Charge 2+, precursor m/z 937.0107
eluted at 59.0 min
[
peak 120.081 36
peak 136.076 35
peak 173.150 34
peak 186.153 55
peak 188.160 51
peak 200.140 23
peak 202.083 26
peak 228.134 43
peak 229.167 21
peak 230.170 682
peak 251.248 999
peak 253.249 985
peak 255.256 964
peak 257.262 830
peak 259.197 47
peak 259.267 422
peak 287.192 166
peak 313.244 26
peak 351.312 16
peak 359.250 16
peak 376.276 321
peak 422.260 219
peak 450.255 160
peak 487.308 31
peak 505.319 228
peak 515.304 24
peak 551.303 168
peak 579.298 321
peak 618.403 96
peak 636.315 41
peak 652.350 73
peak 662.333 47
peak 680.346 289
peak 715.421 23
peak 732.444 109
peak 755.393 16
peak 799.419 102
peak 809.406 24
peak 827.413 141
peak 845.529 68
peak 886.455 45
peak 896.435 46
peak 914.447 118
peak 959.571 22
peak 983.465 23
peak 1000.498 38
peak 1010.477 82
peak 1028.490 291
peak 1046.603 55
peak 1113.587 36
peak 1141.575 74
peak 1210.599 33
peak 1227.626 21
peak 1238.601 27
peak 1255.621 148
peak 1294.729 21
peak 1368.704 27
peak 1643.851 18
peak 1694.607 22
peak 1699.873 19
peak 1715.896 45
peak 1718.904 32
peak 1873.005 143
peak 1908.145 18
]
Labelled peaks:
- 120.081: imm F
- 136.076: imm Y
- 230.170: intact tag
- 259.197: a1
- 287.192: b1
- 359.250: y1-NH3
- 376.276: y1
- 422.260: a2
- 450.255: b2
- 487.308: y2-H2O
- 505.319: y2
- 551.303: a3
- 579.298: b3
- 618.403: y3
- 652.350: a4
- 662.333: b4-H2O
- 680.346: b4
- 715.421: y4-NH3
- 732.444: y4
- 799.419: a5
- 809.406: b5-H2O
- 827.413: b5
- 845.529: y5
- 886.455: a6
- 896.435: b6-H2O
- 914.447: b6
- 959.571: y6
- 1000.498: a7
- 1010.477: b7-H2O
- 1028.490: b7
- 1046.603: y7
- 1141.575: b8
- 1227.626: a9
- 1255.621: b9
- 1294.729: y9
- 1368.704: b10
- 1873.005: p
Best candidate: (tmt)-GYETFSNINIEK(tmt), probability 0.75
Neutral mass: 1872.007 Da

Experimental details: Source organism: Lathyrus oleraceus subsp. oleraceus. Experimental condition: material: seed protein isolate. Protein cleavage by trypsin. Acquisition instrument: Q Exactive.